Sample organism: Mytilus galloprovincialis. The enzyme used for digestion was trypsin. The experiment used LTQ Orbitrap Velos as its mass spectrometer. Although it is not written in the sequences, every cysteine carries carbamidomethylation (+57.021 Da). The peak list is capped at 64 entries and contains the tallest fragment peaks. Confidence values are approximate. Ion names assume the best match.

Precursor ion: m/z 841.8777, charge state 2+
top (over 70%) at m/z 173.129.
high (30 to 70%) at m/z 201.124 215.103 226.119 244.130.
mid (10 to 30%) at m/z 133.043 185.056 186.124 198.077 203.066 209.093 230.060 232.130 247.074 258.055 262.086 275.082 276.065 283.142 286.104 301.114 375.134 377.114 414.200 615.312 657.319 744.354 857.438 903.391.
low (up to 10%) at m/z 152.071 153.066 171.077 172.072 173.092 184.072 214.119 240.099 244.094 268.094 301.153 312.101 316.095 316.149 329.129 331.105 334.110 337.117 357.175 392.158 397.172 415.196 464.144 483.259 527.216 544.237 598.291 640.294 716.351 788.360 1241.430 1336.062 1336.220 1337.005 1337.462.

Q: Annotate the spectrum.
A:
immonium C(cam)	133.043
a2	173.129
b2	201.124
y2-H2O	214.119
y2-NH3	215.103
y2	232.130
int(GNE)	301.114
int(DKG)	301.153
int(MDS-H2O)	316.095
b3	316.149
int(MDS)	334.110
int(NEL)	357.175
y3-NH3	375.134
y3	392.158
int(GNEL)	414.200
int(DKGN)	415.196
int(DSTC)	464.144
b5-H2O	483.259
b6	615.312
b7	744.354
b8	857.438

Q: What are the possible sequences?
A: TVDKGNELMDSTCNV (prob. 99%)